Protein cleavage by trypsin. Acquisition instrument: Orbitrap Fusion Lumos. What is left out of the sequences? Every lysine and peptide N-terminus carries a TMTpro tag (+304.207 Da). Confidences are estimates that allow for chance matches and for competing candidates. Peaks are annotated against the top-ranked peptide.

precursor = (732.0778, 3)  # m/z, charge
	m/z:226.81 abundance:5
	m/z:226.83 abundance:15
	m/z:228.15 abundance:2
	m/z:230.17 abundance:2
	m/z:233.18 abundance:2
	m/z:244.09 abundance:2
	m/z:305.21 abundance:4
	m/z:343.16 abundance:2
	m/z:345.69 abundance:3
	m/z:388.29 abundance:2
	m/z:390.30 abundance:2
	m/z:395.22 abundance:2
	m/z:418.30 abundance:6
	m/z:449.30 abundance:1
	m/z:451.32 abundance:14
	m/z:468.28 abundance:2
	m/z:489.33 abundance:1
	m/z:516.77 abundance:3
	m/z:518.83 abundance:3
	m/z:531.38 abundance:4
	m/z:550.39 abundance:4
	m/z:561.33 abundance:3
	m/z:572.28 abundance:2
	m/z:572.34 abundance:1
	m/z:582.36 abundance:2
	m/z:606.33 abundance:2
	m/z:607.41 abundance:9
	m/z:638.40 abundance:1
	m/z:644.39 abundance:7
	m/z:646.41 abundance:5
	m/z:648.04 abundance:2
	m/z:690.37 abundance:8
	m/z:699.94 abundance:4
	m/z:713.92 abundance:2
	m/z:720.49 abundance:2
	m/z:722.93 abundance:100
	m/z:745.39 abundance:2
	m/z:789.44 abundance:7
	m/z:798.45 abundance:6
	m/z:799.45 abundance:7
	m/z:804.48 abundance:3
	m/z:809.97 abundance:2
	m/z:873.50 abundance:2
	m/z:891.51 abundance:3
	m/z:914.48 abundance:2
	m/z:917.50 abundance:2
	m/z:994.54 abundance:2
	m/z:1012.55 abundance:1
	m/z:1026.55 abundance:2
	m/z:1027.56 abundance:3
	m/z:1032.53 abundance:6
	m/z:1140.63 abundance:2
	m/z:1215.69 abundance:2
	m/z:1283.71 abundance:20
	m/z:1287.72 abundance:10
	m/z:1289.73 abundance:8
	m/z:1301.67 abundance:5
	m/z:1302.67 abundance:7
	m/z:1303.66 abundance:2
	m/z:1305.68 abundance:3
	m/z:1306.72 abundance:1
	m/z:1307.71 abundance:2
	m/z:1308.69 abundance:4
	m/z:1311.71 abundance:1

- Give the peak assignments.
  y1 +K: 451.32
y2 +V: 550.39
y3 +G: 607.41
y4 +L: 720.49
b3 +GAQ: 561.33
b4 +E: 690.37
b5 +V: 789.44
b6 +Q: 917.50
b7 +D: 1032.53
intact tag: 305.21

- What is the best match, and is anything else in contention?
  {"GAQEVQDIEAELGVK": "firm, 99%"}